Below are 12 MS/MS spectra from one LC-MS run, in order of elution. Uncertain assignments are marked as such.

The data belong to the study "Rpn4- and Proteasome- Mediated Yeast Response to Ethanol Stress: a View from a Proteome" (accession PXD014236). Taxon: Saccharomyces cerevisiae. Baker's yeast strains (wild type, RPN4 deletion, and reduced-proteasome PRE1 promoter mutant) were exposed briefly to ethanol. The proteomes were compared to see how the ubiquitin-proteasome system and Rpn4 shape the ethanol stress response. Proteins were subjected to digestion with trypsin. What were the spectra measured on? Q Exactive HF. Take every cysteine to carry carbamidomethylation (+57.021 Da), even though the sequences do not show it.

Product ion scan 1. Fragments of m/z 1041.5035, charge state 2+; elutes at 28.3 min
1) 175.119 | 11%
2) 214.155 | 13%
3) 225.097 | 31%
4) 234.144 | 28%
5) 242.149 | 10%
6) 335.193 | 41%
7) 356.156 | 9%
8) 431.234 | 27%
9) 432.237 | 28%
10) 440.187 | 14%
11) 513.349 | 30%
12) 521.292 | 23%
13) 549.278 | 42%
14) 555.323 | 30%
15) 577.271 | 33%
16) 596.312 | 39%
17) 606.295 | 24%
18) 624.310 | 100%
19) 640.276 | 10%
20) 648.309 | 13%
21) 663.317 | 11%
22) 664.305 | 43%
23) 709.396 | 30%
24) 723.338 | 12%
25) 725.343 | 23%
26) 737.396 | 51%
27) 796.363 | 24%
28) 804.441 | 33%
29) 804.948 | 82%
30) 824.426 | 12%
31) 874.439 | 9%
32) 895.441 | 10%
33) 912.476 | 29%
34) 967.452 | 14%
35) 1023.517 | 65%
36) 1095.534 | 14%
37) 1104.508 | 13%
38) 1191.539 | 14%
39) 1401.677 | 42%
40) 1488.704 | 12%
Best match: QLSQHSPISHGSACASVTSK 90%
Modified residues: only the fixed ones | Calculated mass: 2080.9960 Da | Intensity explained: 33% | Observed mass: 2080.992 Da | Order not shown by the fragments: Q1-L2, S3-H5, P7-I8, G11-A15, S16-V17, S19-K20
Explained peaks: 664.305 b6-NH3, 549.278 b10-H2O^2+, 1401.677 y14, 335.193 y3, 577.271 b5-NH3, 234.144 y2, 521.292 y5, 440.187 internal-SQHS, 967.452 y10, 1191.539 y12, 214.155 a2, 1104.508 y11, 1488.704 y15, 663.317 b6-H2O, 242.149 b2, 874.439 b8-NH3

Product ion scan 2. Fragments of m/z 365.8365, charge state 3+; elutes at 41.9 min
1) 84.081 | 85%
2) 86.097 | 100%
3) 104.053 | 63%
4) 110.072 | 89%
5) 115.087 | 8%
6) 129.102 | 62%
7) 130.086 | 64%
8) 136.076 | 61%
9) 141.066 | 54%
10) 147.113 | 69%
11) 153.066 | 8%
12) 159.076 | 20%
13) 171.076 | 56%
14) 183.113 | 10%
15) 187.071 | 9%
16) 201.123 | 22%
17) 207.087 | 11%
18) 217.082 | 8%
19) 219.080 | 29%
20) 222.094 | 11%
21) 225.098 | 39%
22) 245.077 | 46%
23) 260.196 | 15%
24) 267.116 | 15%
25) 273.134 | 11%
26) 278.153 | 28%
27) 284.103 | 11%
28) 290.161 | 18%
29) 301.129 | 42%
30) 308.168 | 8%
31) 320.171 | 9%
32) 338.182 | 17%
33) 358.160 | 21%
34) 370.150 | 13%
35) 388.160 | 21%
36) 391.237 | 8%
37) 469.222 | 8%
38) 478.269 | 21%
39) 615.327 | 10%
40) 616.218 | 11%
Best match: ADMYHSLMK 99%
Modified residues: none | Calculated mass: 1094.4889 Da | Intensity explained: 74% | Observed mass: 1094.488 Da | Order not shown by the fragments: A1-D2, M3-Y4
Explained peaks: 86.097 imm L/I, 110.072 imm H, 84.081 imm K-NH3, 147.113 y1, 130.086 y1-NH3, 104.053 imm M, 129.102 y1-H2O, 136.076 imm Y, 301.129 internal-YH, 225.098 internal-HS, 278.153 y2, 201.123 internal-SL, 388.160 internal-YHS, 478.269 y4, 159.076 a2, 338.182 internal-HSL, 370.150 internal-YHS-H2O, 273.134 internal-YH-CO, 207.087 internal-HS-H2O, 183.113 internal-SL-H2O, 615.327 y5, 187.071 b2, 320.171 internal-HSL-H2O, 308.168 y5^2+, 391.237 y3, 469.222 internal-HSLM

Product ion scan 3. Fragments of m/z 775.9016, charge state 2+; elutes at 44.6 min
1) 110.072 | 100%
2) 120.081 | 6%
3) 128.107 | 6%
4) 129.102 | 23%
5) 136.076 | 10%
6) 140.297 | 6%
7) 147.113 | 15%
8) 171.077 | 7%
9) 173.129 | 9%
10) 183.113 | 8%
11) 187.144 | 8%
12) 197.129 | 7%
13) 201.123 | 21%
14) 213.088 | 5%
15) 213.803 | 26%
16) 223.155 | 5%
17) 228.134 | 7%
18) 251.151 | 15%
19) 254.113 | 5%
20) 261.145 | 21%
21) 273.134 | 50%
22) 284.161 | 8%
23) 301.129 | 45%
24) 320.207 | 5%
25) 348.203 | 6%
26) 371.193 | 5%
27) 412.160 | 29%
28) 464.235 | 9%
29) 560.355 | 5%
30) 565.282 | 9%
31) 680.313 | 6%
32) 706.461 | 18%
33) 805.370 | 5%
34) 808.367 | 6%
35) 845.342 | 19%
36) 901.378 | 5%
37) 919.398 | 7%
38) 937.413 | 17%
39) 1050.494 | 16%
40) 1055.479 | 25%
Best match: HYEATQDPLHLVK 60%
Observed mass: 1549.789 Da
Explained peaks: 110.072 imm H, 273.134 a2, 301.129 b2, 412.160 b3-H2O, 1055.479 b9, 129.102 y1-H2O, 845.342 b7, 706.461 y6, 251.151 internal-LH, 147.113 y1, 136.076 imm Y, 348.203 internal-PLH, 213.088 internal-DP, 560.355 internal-PLHLV, 223.155 internal-LH-CO

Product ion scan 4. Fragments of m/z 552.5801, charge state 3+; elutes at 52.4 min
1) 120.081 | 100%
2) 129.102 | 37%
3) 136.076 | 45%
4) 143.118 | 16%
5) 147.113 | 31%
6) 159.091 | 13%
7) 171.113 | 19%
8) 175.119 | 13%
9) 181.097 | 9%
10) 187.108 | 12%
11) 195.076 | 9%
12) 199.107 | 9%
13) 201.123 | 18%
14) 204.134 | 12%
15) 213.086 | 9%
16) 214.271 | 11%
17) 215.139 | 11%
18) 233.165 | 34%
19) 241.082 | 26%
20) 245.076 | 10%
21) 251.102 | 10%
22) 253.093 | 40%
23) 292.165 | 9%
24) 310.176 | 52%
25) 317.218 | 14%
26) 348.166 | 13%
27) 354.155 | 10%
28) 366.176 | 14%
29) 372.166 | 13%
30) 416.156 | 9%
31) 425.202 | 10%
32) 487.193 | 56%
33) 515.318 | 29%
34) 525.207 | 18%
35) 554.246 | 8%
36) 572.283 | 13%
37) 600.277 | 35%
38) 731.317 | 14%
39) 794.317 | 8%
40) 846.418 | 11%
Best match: AYHDLMIEEEDYK 99%
Modified residues: none | Calculated mass: 1654.7185 Da | Intensity explained: 44% | Observed mass: 1654.718 Da | Order not shown by the fragments: A1-H3, I7-E9
Explained peaks: 487.193 b4, 310.176 y2, 136.076 imm Y, 129.102 y1-H2O, 600.277 b5, 147.113 y1, 366.176 internal-HDL, 731.317 b6, 572.283 a5, 372.166 b3, 354.155 b3-H2O, 425.202 y3, 416.156 internal-YHD, 292.165 y2-H2O, 794.317 y6-H2O, 554.246 y4

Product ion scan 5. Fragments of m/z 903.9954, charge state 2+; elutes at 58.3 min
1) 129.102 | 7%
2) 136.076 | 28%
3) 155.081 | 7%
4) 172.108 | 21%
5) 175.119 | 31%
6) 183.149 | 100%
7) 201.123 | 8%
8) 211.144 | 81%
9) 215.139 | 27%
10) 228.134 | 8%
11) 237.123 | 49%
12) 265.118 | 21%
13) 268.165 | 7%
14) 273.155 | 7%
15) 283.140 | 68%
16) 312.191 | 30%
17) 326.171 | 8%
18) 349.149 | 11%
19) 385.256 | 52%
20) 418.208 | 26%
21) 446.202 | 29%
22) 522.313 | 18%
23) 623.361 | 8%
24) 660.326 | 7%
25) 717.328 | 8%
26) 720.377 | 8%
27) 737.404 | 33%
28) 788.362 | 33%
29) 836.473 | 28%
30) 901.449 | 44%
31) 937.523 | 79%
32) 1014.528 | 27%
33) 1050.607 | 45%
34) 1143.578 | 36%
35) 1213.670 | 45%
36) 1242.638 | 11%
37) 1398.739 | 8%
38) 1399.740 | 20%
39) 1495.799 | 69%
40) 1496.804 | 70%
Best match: PITPGQYITVNTHPIR 99%
Modified residues: none | Calculated mass: 1805.9788 Da | Intensity explained: 72% | Observed mass: 1805.976 Da | Order not shown by the fragments: P1-I2, G5-Q6, P14-I15
Explained peaks: 183.149 a2, 211.144 b2, 937.523 y8, 1496.804 y13 isotope, 1495.799 y13, 283.140 internal-PGQ, 385.256 y3, 1050.607 y9, 1213.670 y10, 737.404 y6, 175.119 y1, 312.191 b3, 446.202 internal-PGQY, 836.473 y7, 136.076 imm Y, 215.139 internal-IT, 522.313 y4, 349.149 internal-GQY, 1398.739 y12, 201.123 internal-TV, 623.361 y5, 720.377 y6-NH3, 155.081 internal-PG

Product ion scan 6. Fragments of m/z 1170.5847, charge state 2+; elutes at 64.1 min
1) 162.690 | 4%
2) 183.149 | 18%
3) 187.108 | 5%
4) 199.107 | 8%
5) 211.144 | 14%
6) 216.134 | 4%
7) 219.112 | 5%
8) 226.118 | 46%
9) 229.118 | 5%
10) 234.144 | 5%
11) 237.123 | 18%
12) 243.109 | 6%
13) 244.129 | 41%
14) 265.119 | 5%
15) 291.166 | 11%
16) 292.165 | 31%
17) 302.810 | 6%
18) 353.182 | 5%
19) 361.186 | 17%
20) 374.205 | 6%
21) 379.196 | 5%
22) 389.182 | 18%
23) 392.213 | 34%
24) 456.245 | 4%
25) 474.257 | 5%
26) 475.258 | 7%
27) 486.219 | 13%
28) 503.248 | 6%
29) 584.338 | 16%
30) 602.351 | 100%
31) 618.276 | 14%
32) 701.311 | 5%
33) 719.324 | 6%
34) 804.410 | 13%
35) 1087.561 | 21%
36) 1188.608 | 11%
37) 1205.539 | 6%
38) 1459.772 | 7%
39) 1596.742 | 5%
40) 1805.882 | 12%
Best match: AATYKPIYEDTPSVSDPLTGSK 90%
Modified residues: none | Calculated mass: 2339.1533 Da | Intensity explained: 84% | Observed mass: 2339.155 Da | Order not shown by the fragments: A1-T3, Y4-K5, P6-D10, P12-V14, S15-D16, P17-L18, S21-K22
Explained peaks: 602.351 y6, 226.118 b3-H2O, 244.129 b3, 392.213 y4, 292.165 internal-YK, 1087.561 y11, 389.182 b4-H2O, 183.149 internal-PI-CO, 237.123 internal-TY-CO, 584.338 y6-H2O, 211.144 internal-PI, 618.276 internal-PIYED, 486.219 internal-PSVSD, 804.410 y8, 1805.882 y17, 291.166 y3, 1188.608 y12, 199.107 internal-TP, 719.324 internal-PIYEDT, 374.205 y4-H2O, 503.248 internal-PIYE, 234.144 y2, 265.119 internal-TY, 187.108 internal-SV, 216.134 a3, 456.245 internal-PLTGS

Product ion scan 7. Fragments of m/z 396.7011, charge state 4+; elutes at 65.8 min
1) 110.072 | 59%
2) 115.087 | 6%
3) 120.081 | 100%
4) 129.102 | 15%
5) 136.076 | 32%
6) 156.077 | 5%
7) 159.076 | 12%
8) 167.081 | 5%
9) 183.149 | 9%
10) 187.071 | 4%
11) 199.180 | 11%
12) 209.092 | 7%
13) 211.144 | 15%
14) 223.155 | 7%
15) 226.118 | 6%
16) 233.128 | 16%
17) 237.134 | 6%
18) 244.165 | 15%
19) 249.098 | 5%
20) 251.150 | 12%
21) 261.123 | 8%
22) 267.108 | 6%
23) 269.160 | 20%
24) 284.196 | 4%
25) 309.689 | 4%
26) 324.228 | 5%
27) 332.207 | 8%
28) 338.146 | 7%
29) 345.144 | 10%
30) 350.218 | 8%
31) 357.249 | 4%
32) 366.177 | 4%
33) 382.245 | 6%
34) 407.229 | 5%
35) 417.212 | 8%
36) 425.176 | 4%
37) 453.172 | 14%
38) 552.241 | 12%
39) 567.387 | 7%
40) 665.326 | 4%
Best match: DKPYFDAEHVIHI 75%
Observed mass: 1582.775 Da
Explained peaks: 120.081 imm F, 110.072 imm H, 136.076 imm Y, 269.160 y2, 233.128 internal-PY-CO, 453.172 internal-DAEH, 552.241 b9^2+, 159.076 internal-DA-CO, 251.150 y2-H2O, 261.123 internal-PY, 350.218 internal-HVI, 338.146 internal-AEH, 382.245 y3, 226.118 b2-H2O, 267.108 internal-EH, 237.134 internal-HV, 249.098 internal-EH-H2O, 366.177 internal-EHV, 187.071 internal-DA, 309.689 y5^2+

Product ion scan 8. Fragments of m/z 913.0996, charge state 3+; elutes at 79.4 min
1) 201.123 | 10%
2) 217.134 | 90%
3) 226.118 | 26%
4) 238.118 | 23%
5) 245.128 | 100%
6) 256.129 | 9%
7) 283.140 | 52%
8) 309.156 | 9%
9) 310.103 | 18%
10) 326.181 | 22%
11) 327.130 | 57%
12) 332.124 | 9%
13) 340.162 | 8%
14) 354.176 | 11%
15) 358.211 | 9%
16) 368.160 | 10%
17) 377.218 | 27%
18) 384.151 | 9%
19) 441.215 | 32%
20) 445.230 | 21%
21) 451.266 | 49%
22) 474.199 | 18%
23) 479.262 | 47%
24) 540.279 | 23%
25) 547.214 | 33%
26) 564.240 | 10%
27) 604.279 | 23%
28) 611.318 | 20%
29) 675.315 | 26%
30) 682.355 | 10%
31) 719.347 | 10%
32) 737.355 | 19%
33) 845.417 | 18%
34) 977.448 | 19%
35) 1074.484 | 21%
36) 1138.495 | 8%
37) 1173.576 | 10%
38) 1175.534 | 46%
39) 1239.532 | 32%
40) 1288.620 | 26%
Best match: FYGAAGGAPGAGPVPGAGAGPTGAPDNGPTVE 60%
Observed mass: 2736.277 Da
Explained peaks: 445.230 y4, 977.448 b12, 368.160 b3, 1173.576 b14, 340.162 a3

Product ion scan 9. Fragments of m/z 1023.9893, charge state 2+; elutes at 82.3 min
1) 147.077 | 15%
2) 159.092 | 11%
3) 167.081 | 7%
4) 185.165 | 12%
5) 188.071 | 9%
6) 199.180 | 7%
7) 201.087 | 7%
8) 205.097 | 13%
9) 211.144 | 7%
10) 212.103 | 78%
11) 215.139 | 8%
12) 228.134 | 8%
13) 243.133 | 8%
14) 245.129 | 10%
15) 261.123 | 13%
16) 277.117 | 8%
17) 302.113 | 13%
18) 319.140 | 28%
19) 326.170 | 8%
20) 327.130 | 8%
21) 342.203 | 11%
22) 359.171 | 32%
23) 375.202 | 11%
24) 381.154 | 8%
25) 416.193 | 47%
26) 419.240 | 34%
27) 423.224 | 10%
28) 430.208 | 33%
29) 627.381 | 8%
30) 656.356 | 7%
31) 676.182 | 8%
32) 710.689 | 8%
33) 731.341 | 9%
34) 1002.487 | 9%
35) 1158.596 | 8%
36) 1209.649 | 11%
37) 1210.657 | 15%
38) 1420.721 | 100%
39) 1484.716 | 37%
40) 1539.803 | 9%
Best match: YVRPPPM[Oxidation]LTSPNDFPNW 60%; else YVRPPPM[Oxidation]ITSPNDFPNW 25%
Observed mass: 2045.964 Da
Explained peaks (best match): 1420.721 b13-CH4SO, 416.193 y3, 1484.716 b13, 419.240 b3, 359.171 internal-FPN, 319.140 y2, 302.113 y2-NH3, 205.097 y1, 159.092 imm W, 245.129 b2-H2O, 327.130 internal-PND, 1158.596 b10

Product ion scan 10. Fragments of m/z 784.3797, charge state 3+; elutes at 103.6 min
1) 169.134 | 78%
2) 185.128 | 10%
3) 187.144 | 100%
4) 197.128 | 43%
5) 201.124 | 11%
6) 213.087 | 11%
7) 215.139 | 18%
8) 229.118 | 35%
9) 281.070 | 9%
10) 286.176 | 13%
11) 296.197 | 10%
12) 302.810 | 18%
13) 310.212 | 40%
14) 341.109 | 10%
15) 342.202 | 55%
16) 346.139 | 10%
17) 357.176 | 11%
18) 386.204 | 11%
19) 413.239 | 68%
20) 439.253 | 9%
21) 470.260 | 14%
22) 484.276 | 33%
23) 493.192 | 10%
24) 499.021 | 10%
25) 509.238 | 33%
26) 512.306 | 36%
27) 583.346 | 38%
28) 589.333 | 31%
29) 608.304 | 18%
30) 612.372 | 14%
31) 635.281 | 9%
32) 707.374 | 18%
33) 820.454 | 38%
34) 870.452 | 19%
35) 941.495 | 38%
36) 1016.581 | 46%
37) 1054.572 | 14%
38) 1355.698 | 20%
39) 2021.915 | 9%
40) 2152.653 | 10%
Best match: DTFEWAQENDVPVIVVSSGMK 90%
Modified residues: none | Calculated mass: 2350.1151 Da | Intensity explained: 17% | Observed mass: 2350.117 Da | Order not shown by the fragments: D1-E4, W5-V11, P12-V13, S17-K21
Explained peaks: 1016.581 y10, 820.454 y8, 509.238 y5, 608.304 y6, 707.374 y7, 346.139 b3-H2O, 493.192 b4

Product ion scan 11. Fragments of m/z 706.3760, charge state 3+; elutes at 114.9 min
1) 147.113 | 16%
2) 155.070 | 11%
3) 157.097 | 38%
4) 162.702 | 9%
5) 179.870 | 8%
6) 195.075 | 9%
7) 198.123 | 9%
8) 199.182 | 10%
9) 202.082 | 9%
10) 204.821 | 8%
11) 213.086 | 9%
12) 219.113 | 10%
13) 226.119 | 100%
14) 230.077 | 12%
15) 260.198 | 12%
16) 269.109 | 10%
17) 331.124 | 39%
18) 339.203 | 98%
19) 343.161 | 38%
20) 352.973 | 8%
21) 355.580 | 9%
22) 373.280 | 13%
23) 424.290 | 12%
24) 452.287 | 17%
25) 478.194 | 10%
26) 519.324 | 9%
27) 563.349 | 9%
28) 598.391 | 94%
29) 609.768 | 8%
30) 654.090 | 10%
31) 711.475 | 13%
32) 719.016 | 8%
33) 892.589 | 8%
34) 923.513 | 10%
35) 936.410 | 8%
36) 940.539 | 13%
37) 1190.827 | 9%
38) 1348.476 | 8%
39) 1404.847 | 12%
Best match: GVETSFTNDLLNDLPQLIK 90%
Modified residues: none | Calculated mass: 2116.1052 Da | Intensity explained: 56% | Observed mass: 2116.106 Da | Order not shown by the fragments: G1-V2, E3-L11, N12-D13, P15-Q16
Explained peaks: 339.203 internal-LPQ, 598.391 y5, 331.124 internal-TND, 157.097 b2, 343.161 internal-NDL, 452.287 internal-LPQL, 147.113 y1, 711.475 y6, 940.539 y8, 373.280 y3, 260.198 y2, 923.513 y8-NH3, 478.194 internal-FTND

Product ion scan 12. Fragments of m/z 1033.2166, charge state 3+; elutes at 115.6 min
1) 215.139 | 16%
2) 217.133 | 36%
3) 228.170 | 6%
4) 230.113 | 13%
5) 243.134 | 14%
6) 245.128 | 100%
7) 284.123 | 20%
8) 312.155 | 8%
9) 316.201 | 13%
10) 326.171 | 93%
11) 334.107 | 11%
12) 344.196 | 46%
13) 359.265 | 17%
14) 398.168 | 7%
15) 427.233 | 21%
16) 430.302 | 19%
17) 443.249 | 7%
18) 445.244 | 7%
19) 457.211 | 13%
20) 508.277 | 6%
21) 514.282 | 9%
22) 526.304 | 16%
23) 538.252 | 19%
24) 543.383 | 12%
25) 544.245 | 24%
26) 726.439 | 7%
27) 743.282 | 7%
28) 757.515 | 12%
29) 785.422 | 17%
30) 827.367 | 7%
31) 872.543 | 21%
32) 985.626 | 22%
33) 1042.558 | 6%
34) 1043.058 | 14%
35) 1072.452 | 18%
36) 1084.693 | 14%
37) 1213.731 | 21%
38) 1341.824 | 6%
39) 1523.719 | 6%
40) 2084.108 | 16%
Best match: QTPIDMSLKPNDAESEKEVIDTILALVK 90%
Modified residues: none | Calculated mass: 3096.6264 Da | Intensity explained: 50% | Observed mass: 3096.628 Da | Order not shown by the fragments: Q1-T2, P3-K9, P10-E16, T22-I23, L26-K28
Explained peaks: 326.171 internal-PID, 544.245 internal-PIDMS, 985.626 y9, 1213.731 y11, 872.543 y8, 538.252 b5-NH3, 430.302 y4, 359.265 y3, 2084.108 y19, 1084.693 y10, 1043.058 y19^2+ isotope, 230.113 b2, 457.211 internal-PIDM, 543.383 y5, 757.515 y7, 334.107 internal-DMS, 398.168 internal-PNDA, 443.249 internal-IDTI, 1341.824 y12, 228.170 y2-H2O, 1042.558 y19^2+